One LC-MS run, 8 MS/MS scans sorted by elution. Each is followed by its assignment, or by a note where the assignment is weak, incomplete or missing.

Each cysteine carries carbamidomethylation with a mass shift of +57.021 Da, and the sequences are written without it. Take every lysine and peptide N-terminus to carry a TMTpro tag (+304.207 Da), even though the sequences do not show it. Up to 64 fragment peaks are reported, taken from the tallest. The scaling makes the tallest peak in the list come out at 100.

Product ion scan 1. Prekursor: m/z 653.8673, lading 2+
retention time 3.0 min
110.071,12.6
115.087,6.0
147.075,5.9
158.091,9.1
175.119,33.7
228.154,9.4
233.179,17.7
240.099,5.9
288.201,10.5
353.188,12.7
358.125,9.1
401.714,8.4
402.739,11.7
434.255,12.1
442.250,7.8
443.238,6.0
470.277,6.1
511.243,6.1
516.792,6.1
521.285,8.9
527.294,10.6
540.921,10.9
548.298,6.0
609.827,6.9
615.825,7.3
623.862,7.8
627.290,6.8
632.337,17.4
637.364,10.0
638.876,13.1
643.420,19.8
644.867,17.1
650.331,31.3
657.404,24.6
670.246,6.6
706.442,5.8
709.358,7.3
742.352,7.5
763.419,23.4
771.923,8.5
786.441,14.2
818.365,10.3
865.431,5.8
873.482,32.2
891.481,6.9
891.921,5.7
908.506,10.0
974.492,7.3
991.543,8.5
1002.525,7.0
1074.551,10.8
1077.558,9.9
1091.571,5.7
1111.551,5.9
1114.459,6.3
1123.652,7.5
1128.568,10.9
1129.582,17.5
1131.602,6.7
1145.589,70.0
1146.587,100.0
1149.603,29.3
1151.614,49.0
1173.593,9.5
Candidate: ESELQQLR
Certainty: 99%
Calculated monoisotopic mass: 1305.7213 Da
Marked peaks: 158.091 -> y1-NH3 | 175.119 -> y1 | 288.201 -> y2 | 434.255 -> b1 | 521.285 -> b2 | 527.294 -> y4-NH3 | 644.867 -> precursor-H2O(2+) | 650.331 -> b3 | 657.404 -> y5 | 763.419 -> b4 | 786.441 -> y6 | 873.482 -> y7 | 891.481 -> b5 | 1002.525 -> b6-NH3

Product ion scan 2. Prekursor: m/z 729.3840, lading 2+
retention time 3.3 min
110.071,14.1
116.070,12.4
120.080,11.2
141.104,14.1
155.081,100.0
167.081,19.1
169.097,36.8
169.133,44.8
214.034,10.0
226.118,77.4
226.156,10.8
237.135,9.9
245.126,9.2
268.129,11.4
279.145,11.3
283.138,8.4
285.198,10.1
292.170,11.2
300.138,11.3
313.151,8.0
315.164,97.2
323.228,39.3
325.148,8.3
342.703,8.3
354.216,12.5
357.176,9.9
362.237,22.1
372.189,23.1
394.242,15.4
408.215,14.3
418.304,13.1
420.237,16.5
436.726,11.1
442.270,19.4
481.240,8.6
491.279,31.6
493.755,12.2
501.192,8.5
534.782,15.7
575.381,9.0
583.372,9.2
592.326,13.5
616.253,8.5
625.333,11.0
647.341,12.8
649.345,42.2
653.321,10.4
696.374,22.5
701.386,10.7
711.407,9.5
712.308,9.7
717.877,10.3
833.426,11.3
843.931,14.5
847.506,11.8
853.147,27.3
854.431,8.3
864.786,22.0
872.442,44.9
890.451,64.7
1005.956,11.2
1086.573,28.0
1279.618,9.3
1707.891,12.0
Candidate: GETGPSGPVGPAGA
Certainty: 99%
Calculated monoisotopic mass: 1456.7483 Da
Marked peaks: 226.118 -> int. GPA | 283.138 -> int. GPAG | 315.164 -> y4 | 362.237 -> b1 | 372.189 -> y5 | 491.279 -> b2 | 592.326 -> b3 | 625.333 -> y8 | 649.345 -> b4 | 833.426 -> b6 | 872.442 -> b7-H2O | 890.451 -> b7 | 1086.573 -> b9

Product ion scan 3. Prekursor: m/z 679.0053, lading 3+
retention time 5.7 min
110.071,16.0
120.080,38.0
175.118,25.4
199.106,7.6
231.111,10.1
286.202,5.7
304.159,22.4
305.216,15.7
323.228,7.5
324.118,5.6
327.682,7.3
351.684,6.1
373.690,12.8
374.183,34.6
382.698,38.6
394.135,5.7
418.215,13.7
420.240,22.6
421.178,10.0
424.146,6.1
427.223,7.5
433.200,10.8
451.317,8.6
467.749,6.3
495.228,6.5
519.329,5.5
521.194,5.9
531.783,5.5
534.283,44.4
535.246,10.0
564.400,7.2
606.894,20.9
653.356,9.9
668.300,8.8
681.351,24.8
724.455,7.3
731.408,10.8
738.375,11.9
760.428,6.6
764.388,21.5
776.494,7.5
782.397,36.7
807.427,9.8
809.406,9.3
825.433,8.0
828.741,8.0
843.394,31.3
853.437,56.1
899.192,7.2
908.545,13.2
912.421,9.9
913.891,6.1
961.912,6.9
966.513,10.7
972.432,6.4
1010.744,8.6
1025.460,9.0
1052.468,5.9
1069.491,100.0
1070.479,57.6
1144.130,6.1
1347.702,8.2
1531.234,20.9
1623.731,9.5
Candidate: DNFTAIPEGT(-18.01)NGVEER
Certainty: 50%
Next best: DNFTAIPEGTNGVE(-18.01)ER [20%]; other [30%]
The peaks do not settle the modification site.
Marked peaks for the leading candidate: 120.080 -> immonium F | 175.118 -> y1 | 304.159 -> y2 | 420.240 -> b1 | 433.200 -> y3 | 534.283 -> b2 | 535.246 -> y10(2+) | 653.356 -> a3 | 681.351 -> b3 | 764.388 -> b4-H2O | 782.397 -> b4 | 825.433 -> a5 | 843.394 -> y8 | 853.437 -> b5 | 966.513 -> b6 | 972.432 -> y9 | 1052.468 -> y10-NH3 | 1069.491 -> y10

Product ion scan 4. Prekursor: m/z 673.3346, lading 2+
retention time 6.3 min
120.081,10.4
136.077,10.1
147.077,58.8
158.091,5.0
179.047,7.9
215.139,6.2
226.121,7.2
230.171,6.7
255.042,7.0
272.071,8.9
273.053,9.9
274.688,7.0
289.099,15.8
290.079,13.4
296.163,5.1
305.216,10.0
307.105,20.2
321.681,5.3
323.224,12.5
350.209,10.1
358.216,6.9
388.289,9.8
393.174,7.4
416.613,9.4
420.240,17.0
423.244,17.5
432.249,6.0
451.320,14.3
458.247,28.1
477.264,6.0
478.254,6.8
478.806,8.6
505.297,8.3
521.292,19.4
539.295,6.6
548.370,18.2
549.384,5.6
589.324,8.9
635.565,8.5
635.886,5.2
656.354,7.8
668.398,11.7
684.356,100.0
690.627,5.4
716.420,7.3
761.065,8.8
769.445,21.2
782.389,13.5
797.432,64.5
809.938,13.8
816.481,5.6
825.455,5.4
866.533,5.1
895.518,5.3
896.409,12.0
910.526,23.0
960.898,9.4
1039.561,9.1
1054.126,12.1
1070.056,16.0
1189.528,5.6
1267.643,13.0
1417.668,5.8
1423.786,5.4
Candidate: DTYIIECQ
Certainty: 99%
Calculated monoisotopic mass: 1344.6556 Da
Marked peaks: 136.077 -> immonium Y | 147.077 -> y1 | 289.099 -> y2-H2O | 290.079 -> y2-NH3 | 305.216 -> cleaved tag | 307.105 -> y2 | 420.240 -> b1 | 521.292 -> b2 | 656.354 -> a3 | 684.356 -> b3 | 769.445 -> a4 | 797.432 -> b4 | 910.526 -> b5 | 1039.561 -> b6

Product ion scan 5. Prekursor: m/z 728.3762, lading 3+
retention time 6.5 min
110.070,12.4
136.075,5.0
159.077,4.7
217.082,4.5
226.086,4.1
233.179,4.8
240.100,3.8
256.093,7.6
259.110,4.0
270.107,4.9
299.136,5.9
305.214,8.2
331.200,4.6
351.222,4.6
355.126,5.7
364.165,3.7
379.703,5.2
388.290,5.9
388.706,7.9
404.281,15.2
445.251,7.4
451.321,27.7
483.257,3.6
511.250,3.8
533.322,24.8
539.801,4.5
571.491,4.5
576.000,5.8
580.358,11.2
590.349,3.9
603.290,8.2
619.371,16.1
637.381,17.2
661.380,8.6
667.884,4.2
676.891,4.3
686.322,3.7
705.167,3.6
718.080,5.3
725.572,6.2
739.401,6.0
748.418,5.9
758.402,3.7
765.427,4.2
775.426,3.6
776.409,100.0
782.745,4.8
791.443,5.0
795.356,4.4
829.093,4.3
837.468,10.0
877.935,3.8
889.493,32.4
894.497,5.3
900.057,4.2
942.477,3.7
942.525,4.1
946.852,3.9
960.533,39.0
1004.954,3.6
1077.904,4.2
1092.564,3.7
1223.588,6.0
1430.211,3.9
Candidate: VEQDLAMGT(-18.01)DAEGEK
Certainty: 50%
Next best: VEQDLAMGTD(-18.01)AEGEK [35%]; other [15%]
The peaks do not settle the modification site.
Marked peaks for the leading candidate: 256.093 -> int. GT(-18.01)D | 270.107 -> int. T(-18.01)DA | 305.214 -> cleaved tag | 404.281 -> b1 | 451.321 -> y1 | 533.322 -> b2 | 580.358 -> y2 | 603.290 -> y9-H2O(2+) | 619.371 -> y3-H2O | 637.381 -> y3 | 661.380 -> b3 | 748.418 -> y4-H2O | 758.402 -> b4-H2O | 776.409 -> b4 | 837.468 -> y5 | 889.493 -> b5 | 942.525 -> b6-H2O | 960.533 -> b6 | 1092.564 -> y8 | 1223.588 -> y9

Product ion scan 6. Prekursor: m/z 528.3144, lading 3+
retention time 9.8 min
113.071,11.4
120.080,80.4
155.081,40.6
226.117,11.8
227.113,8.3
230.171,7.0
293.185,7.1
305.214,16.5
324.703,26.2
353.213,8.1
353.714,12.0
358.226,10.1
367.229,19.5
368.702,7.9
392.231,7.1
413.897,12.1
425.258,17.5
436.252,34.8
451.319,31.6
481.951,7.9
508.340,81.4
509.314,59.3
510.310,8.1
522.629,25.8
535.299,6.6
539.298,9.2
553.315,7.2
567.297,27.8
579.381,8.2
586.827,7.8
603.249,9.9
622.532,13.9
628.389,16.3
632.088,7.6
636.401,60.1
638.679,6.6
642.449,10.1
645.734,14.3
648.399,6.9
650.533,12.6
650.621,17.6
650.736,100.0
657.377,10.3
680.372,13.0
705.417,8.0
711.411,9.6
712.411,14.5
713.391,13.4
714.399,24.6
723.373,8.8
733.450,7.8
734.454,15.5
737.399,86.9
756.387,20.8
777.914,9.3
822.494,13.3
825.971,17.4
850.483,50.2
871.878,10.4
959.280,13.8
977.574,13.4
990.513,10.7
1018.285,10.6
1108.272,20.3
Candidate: MMIGLPGAGK
Certainty: 99%
Calculated monoisotopic mass: 1581.9232 Da
Marked peaks: 226.117 -> int. PGA | 305.214 -> cleaved tag | 367.229 -> y5(2+) | 436.252 -> b1 | 451.319 -> y1 | 508.340 -> y2 | 539.298 -> a2 | 567.297 -> b2 | 579.381 -> y3 | 636.401 -> y4 | 680.372 -> b3 | 733.450 -> y5 | 737.399 -> b4 | 822.494 -> a5 | 850.483 -> b5

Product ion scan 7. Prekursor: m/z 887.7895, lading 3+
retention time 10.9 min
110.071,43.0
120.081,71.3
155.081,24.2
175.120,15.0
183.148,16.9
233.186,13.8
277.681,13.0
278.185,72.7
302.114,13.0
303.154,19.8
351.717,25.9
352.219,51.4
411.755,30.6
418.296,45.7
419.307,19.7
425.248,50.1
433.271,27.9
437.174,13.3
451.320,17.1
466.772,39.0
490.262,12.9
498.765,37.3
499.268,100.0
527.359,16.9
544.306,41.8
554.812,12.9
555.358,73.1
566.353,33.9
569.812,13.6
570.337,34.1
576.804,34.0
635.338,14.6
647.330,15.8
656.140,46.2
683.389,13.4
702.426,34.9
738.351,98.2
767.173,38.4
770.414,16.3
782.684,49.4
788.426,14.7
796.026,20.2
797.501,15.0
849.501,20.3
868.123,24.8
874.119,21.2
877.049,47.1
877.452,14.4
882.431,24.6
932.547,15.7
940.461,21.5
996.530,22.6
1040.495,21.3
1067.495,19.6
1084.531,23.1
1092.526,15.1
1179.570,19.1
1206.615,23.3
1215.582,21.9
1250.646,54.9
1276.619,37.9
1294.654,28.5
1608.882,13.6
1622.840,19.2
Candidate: LHFFM(+15.99)PGFAPLTSRGSQ(+0.98)QYR
Certainty: 15%
Next best: LHFFM(+15.99)PGFAPLTSRGSQQ(+0.98)YR [15%]; other [70%]
Marked peaks for the leading candidate: 110.071 -> immonium H | 120.081 -> immonium F | 175.120 -> y1 | 278.185 -> b2(2+) | 351.717 -> b3(2+) | 418.296 -> b1 | 425.248 -> b4(2+) | 498.765 -> b5(2+) | 527.359 -> a2 | 555.358 -> b2 | 647.330 -> y11(2+) | 702.426 -> b3 | 849.501 -> b4 | 996.530 -> b5 | 1179.570 -> y10-NH3 | 1276.619 -> y11-NH3

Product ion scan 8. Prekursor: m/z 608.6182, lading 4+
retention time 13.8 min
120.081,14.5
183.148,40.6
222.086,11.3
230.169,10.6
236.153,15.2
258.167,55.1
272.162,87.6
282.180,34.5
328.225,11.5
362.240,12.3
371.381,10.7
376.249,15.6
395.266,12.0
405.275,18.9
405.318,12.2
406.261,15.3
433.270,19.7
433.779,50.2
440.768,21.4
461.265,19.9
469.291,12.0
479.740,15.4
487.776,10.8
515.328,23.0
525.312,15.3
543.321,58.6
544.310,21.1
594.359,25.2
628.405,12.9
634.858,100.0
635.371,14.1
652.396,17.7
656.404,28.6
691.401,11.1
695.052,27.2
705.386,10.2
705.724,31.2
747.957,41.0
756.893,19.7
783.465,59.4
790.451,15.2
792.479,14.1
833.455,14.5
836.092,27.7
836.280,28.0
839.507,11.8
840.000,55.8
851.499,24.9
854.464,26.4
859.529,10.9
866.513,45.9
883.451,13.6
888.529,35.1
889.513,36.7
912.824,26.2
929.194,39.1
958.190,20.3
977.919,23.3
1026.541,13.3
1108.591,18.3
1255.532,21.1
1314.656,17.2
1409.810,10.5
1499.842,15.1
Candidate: THLPLALLPQTLLDQK + a sodium ion in place of a proton (+21.982 Da) (site open)
Certainty: 90%
Marked peaks: 272.162 -> b2(2+) | 282.180 -> int. PLA | 395.266 -> int. LPLA | 406.261 -> b1 | 433.779 -> b5(2+) | 469.291 -> b6(2+) | 515.328 -> a2 | 525.312 -> b2-H2O | 543.321 -> b2 | 628.405 -> a3 | 634.858 -> y8(2+) | 656.404 -> b3 | 691.401 -> y9(2+) | 747.957 -> y10(2+) | 783.465 -> y11(2+) | 840.000 -> y12(2+) | 888.529 -> y13(2+)

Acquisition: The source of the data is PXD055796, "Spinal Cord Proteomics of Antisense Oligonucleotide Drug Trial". The sample was sourced from Homo sapiens. Sample conditions: run type: fraction series; material: spinal cord tissue; extract: high-pH reversed-phase peptide fraction; fraction: 43. The enzyme used for digestion was trypsin. Precursors were fragmented using HCD; instrument: Orbitrap Astral.